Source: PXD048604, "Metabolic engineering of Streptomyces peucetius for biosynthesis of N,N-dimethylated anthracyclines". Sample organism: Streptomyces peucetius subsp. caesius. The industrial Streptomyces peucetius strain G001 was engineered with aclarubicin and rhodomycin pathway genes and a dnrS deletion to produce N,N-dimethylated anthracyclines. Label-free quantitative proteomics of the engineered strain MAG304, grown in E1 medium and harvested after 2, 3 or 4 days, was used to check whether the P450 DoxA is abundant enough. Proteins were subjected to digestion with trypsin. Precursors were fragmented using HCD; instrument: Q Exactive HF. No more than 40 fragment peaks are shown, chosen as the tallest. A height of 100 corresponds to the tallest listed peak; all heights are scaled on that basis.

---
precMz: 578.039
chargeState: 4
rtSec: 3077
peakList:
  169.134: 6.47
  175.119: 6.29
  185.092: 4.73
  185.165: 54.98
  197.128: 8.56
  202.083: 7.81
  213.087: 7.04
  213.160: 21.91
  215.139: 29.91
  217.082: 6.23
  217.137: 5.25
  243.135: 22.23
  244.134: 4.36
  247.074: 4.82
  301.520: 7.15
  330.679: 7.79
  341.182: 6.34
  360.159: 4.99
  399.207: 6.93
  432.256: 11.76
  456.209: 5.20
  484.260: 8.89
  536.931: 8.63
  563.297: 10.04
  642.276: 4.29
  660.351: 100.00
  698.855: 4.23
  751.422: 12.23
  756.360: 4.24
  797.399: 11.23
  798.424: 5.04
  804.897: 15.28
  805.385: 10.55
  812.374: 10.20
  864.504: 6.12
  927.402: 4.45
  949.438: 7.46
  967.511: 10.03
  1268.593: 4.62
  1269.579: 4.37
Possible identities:
* VLELMDPDKDADGLHPMSLGR [0.99]
Monoisotopic mass: 2308.1192 Da
Share of listed intensity explained: 78%
Bond coverage: 11 of 20
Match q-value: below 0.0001
Taxon: Streptomyces peucetius
Peak assignments:
  175.119 y1+
  185.092 internal DP-CO
  185.165 a2+
  213.087 internal DP
  213.160 b2+
  215.139 internal LE-CO
  243.135 internal LE
  247.074 internal MD
  330.679 y6++
  341.182 internal PDK
  360.159 internal LMD
  399.207 y7++
  432.256 y4+
  456.209 internal DPDK
  484.260 y9++
  536.931 y15+++
  563.297 y5+
  642.276 internal PDKDAD
  660.351 y6+
  698.855 y13++
  756.360 y14++
  797.399 y7+
  804.897 y15++
  967.511 y9+
  1268.593 y12+